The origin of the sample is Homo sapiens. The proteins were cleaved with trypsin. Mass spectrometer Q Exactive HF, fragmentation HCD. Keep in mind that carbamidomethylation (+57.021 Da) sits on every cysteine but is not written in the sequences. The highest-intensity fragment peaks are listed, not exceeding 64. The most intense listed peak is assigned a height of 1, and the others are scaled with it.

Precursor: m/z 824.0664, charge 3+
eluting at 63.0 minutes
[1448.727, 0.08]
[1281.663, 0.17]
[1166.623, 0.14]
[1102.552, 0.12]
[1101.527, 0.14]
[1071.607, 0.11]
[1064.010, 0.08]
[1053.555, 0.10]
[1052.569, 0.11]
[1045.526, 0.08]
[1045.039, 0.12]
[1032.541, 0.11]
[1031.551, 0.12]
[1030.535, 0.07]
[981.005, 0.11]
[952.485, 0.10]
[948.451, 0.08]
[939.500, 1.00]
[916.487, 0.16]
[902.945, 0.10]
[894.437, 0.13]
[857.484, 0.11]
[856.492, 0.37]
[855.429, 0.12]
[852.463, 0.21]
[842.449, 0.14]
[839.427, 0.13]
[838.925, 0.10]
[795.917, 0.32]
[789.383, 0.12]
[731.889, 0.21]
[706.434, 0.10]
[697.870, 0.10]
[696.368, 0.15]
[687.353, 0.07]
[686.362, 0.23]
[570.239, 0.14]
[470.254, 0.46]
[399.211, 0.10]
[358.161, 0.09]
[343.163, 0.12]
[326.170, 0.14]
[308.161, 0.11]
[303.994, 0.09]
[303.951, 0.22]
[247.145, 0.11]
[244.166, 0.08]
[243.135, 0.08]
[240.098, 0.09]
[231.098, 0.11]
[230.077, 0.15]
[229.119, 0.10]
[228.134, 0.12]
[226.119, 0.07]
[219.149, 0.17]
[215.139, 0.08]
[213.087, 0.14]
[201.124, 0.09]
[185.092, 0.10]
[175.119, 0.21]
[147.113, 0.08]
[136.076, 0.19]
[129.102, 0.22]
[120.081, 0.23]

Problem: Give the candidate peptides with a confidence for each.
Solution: ETIEDVEEMLN(deam)NLPGVTSVHSR - 0.90; ETIEDVEEMLNN(deam)LPGVTSVHSR - 0.10
Localization is not certain.

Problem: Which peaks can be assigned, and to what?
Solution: y9 (939.50); y9++ (470.25); y6 (686.36); y1 (175.12); y12 (1281.66); b3-H2O (326.17); b5-H2O (570.24); y11 (1166.62); b2-H2O (213.09); y8 (842.45); int LN(deam)N (343.16); y10 (1052.57); b2 (231.10); y13++ (697.87); y3 (399.21); int IED (358.16); y19++ (1064.01)

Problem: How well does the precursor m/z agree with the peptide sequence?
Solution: By calculation the m/z is 824.0637, which means an error of +3.3 ppm.

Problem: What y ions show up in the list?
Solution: y1, y3, y6, y8, y9, y10, y11, y12, y13 and y19.

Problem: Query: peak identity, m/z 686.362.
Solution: Peak m/z 686.362 -> y6: the last 6 residues (TSVHSR), charge 1+.